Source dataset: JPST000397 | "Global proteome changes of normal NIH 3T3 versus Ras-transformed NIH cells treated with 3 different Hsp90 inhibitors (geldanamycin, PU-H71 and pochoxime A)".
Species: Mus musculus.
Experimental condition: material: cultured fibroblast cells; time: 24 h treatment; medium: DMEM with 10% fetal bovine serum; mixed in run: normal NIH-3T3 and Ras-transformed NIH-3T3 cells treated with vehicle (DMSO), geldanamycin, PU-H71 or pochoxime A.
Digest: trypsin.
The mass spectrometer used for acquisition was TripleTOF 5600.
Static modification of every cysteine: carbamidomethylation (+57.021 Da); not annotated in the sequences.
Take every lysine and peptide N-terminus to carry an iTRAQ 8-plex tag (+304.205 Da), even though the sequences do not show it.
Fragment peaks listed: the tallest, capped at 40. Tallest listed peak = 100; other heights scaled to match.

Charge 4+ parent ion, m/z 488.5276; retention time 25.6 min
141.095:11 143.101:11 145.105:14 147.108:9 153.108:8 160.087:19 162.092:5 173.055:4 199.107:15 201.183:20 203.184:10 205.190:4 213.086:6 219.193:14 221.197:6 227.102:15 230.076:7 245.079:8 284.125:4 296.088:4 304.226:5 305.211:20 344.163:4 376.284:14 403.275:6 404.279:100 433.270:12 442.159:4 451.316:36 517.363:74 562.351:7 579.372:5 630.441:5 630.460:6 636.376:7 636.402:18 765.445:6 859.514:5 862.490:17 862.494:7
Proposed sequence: VLIGGDETPEGQK (prob. 99%)
PTMs: only the fixed ones
Formula: C71[13C]14H143N21[15N]2O28
Calculated mass: 1950.0883 Da
Precursor error: -3.6 ppm
Cleavages seen: 9 of 12
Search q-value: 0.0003
Species: Mus musculus
Observed mass: 1950.081 Da
Annotated peaks: y1 +K (451.316), y2 +Q (579.372), y3 +G (636.402), y4 +E (765.445), y5 +P (862.494), b1 +V (404.279), b2 +L (517.363), b3 +I (630.441), b6 +GGD (859.514), y2-NH3 (562.351), a1 (376.284), int(GD) (173.055), int(TP) (199.107), int(PE) (227.102), int(GGD) (230.076), int(PEG) (284.125), cleaved tag (305.211)